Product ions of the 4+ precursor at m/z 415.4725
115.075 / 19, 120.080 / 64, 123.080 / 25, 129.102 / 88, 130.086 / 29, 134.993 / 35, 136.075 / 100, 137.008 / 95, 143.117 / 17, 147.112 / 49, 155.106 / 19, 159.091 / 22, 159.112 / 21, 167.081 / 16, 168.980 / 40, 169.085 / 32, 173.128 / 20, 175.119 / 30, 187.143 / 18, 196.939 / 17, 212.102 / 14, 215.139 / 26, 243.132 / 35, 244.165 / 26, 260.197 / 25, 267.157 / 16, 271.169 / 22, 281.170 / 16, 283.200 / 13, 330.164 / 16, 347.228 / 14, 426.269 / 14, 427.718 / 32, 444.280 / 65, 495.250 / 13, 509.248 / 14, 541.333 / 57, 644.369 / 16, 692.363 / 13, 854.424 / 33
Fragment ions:
147.112 y1 +K
260.197 y2 +L
347.228 y3 +S
444.280 y4 +P
541.333 y5 +P
271.169 y5^2
854.424 b8
427.718 b8^2
509.248 b9^2 +Y
129.102 y1-H2O
130.086 y1-NH3
426.269 y4-H2O
136.075 immonium Y
Match: SKRPNPCAYTPPSLK [very strong]
Modified residues: none | Chemical formula: C73H119N21O21S | Share of listed intensity explained: 44% | Bond coverage: 7 of 14 | Neutral mass: 1657.861 Da | Order not shown by the fragments: S1-A8

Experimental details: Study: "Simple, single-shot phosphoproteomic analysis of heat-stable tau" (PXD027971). The study covers Macaca mulatta and Rattus norvegicus. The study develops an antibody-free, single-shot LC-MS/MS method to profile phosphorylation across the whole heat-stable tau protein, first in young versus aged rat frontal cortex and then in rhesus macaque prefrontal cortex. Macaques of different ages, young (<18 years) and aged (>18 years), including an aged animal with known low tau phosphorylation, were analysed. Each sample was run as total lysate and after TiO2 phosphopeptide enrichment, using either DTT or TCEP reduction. The sample: material: dorsolateral prefrontal cortex; time: 15.5 years of age; age group: young; extract: heat-stable fraction, total lysate (unenriched). Protease: trypsin. The data come from Q Exactive.